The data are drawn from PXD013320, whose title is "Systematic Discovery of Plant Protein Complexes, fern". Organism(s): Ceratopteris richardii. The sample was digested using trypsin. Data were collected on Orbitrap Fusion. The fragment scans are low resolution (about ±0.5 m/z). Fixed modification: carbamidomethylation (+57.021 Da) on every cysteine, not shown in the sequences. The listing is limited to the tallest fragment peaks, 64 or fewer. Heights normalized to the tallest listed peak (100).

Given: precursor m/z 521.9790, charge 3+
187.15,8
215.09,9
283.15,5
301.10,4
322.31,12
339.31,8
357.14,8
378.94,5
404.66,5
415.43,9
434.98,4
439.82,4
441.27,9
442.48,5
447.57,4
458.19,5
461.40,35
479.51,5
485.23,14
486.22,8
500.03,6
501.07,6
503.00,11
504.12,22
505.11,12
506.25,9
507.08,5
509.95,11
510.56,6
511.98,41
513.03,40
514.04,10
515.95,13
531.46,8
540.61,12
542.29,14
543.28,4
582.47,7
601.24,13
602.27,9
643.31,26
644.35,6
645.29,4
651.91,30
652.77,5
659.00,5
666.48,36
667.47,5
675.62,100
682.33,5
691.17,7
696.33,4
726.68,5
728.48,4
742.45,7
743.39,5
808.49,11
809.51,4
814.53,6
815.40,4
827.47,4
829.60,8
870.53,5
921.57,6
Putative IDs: {"TILRPGGLLTGPPSGK": "85%", "none of these": "15%"}
Molecular formula: C70H122N20O20
Theoretical neutral mass: 1562.9144 Da
Error: +0.5 ppm
Explained intensity: 50%
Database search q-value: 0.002
Source protein: NAD(P)-binding domain-containing protein (KP509_10G087800, A0A8T2U710)
Precursor neutral mass: 1562.915 Da
Residues whose order the peaks leave open: T1-I2, L3-L8, P12-K16
Labelled peaks: b2 (215.09), y7²⁺ (322.31), b9²⁺ (461.40), y5 (485.23), b10-H2O²⁺ (503.00), b10²⁺ (511.98), precursor-H2O³⁺ (515.95), b11-H2O²⁺ (531.46), b11²⁺ or y12²⁺ (540.61), y6 (542.29), y6 isotope (543.28), y7 (643.31), y7 isotope (644.35), y14-H2O²⁺ (666.48), y14²⁺ (675.62), b8 (808.49), b8 isotope (809.51), b9 (921.57)